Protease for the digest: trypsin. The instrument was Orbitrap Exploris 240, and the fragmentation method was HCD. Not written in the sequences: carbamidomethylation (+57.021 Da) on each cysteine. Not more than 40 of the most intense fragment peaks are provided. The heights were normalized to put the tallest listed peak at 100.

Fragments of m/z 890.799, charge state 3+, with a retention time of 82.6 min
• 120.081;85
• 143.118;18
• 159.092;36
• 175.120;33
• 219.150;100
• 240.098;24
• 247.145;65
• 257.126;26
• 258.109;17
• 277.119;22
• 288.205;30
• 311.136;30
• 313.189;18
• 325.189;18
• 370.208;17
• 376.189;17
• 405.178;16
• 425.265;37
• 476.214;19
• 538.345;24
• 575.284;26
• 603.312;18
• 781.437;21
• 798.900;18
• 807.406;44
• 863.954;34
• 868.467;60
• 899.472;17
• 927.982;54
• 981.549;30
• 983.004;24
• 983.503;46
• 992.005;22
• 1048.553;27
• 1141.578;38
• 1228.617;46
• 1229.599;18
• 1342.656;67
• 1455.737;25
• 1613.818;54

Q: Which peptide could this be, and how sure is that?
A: VFQ[+0.9840]QALQGAIGTLNSCLSNELHLR
Assignment confidence: fairly confident
Lower-ranked matches: none close

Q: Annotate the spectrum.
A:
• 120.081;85 immonium F
• 143.118;18 ?
• 159.092;36 ?
• 175.120;33 y1+
• 219.150;100 a2+
• 240.098;24 ?
• 247.145;65 b2+
• 257.126;26 int(QGA)
• 258.109;17 int(Q[+0.9840]Q)
• 277.119;22 int(FQ[+0.9840])
• 288.205;30 y2+
• 311.136;30 ?
• 313.189;18 int(QAL)
• 325.189;18 ?
• 370.208;17 int(ALQG)
• 376.189;17 b3+
• 405.178;16 int(FQ[+0.9840]Q)
• 425.265;37 y3+
• 476.214;19 int(FQ[+0.9840]QA)
• 538.345;24 y4+
• 575.284;26 b5+
• 603.312;18 ?
• 781.437;21 y6+
• 798.900;18 y14-NH3++
• 807.406;44 y14++
• 863.954;34 y15++
• 868.467;60 y7+
• 899.472;17 y16++
• 927.982;54 y17++
• 981.549;30 y8+
• 983.004;24 y18-H2O++
• 983.503;46 y18-NH3++
• 992.005;22 y18++
• 1048.553;27 y19++
• 1141.578;38 y9+
• 1228.617;46 y10+
• 1229.599;18 ?
• 1342.656;67 y11+
• 1455.737;25 y12+
• 1613.818;54 y14+

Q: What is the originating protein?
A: ATP synthase subunit b, chloroplastic (atpF, P56759), residues 144 to 167.

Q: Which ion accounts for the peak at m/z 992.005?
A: Peak at m/z 992.005, assigned y18++: the last 18 residues (QGAIGTLNSCLSNELHLR), charge 2+.

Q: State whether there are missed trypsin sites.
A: None present.

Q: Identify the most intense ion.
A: m/z 219.150 = a2+; the first 2 residues (VF), charge 1+, minus CO.